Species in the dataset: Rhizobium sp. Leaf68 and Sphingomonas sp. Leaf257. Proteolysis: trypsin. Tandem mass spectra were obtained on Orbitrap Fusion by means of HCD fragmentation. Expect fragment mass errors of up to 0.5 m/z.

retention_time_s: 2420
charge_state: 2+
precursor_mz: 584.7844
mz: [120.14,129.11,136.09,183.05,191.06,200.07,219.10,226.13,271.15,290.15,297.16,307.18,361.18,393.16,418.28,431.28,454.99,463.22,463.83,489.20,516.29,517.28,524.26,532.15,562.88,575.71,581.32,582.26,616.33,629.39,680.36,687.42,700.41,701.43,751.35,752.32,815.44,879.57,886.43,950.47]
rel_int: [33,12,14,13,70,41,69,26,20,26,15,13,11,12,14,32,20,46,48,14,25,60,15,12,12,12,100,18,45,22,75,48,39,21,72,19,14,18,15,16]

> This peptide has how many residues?
Residue count: 11.

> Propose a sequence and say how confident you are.
AFAQAVGMM(+15.99)AR
ID confidence: 90%
Also possible: AFAQAVGM(+15.99)MAR 10%
Same sequence; the site is what is uncertain.

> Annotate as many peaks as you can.
y3 393.16, y4 524.26, y5 581.32, y6 680.36, y7 751.35, y8 879.57, y9 950.47, b2 219.10, b3 290.15, b4 418.28, b5 489.20, a2 191.06, precursor-H2O 2+ 575.71, immonium F 120.14, y5 isotope 582.26, y7 isotope 752.32

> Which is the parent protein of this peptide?
alcohol dehydrogenase (SB4_08500, A0A147IVS9, Sphingomonas sanguinis), residues 249 to 259 (other genes whose proteins hold it: 4).